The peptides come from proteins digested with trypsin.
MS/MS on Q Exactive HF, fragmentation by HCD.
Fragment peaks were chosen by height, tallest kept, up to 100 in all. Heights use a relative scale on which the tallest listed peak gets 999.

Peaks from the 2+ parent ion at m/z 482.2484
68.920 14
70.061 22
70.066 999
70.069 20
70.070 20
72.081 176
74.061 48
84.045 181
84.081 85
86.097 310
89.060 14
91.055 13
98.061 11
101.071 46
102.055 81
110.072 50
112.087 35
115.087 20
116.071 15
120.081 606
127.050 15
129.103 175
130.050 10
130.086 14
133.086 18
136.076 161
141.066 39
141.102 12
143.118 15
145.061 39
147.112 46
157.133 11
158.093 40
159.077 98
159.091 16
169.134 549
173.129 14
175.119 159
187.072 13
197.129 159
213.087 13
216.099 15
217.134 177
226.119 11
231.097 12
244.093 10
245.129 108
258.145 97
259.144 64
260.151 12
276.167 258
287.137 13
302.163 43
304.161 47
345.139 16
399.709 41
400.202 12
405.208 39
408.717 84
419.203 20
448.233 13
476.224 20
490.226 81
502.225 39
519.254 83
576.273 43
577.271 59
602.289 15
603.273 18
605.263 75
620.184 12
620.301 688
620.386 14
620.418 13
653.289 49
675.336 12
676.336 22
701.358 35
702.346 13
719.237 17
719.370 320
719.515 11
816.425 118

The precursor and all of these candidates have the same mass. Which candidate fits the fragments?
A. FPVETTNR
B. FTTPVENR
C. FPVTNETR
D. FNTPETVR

Candidate C.

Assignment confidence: near certain, 99%
Peak labels: 70.066 -> imm. P, 72.081 -> imm. V, 74.061 -> imm. T, 84.045 -> imm. E-H2O, 102.055 -> imm. E, 112.087 -> imm. R-NH3, 120.081 -> imm. F, 158.093 -> y1-NH3, 169.134 -> PV-CO internal, 175.119 -> y1, 197.129 -> PV internal, 213.087 -> ET-H2O internal, 216.099 -> TN internal, 217.134 -> a2, 231.097 -> ET internal, 244.093 -> NE internal, 245.129 -> b2, 276.167 -> y2, 345.139 -> TNE internal, 399.709 -> y7-H2O(2+), 400.202 -> y7-NH3(2+), 405.208 -> y3, 408.717 -> y7(2+), 502.225 -> y4-NH3, 519.254 -> y4, 602.289 -> y5-H2O, 603.273 -> y5-NH3, 620.301 -> y5, 701.358 -> y6-H2O, 702.346 -> y6-NH3, 719.370 -> y6, 816.425 -> y7